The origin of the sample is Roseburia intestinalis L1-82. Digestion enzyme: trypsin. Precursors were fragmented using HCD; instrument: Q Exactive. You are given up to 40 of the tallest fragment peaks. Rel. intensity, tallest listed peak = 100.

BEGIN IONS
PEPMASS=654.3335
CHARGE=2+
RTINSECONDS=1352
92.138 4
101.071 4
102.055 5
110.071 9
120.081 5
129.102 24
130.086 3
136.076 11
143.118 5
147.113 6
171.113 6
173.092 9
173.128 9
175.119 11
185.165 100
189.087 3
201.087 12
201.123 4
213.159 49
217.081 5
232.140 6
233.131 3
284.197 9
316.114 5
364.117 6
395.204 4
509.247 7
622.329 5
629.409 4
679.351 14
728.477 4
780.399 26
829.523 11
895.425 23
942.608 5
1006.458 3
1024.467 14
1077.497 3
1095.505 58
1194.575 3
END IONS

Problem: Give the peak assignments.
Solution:
175.119  y1+
232.140  y2+
395.204  y3+
509.247  y4+
622.329  y5+
679.351  y6+
780.399  y7+
895.425  y8+
1024.467  y9+
1095.505  y10+
1194.575  y11+
213.159  b2+
284.197  b3+
1006.458  y9-H2O+
1077.497  y10-H2O+
185.165  a2+
143.118  int. VA-CO
171.113  int. VA
173.092  int. AE-CO
201.087  int. AE
316.114  int. AED
102.055  imm(E)
136.076  imm(Y)

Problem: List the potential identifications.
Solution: LVAEDTGLNYGR
ID confidence: very strong
Alternative assignments: nothing close
Probably mixed in: DTM[+15.9949]ITVVNLKR [z=2] - b2+ 217.081, b3+ 364.117, y5+ 629.409, y6+ 728.477, y7+ 829.523, y8+ 942.608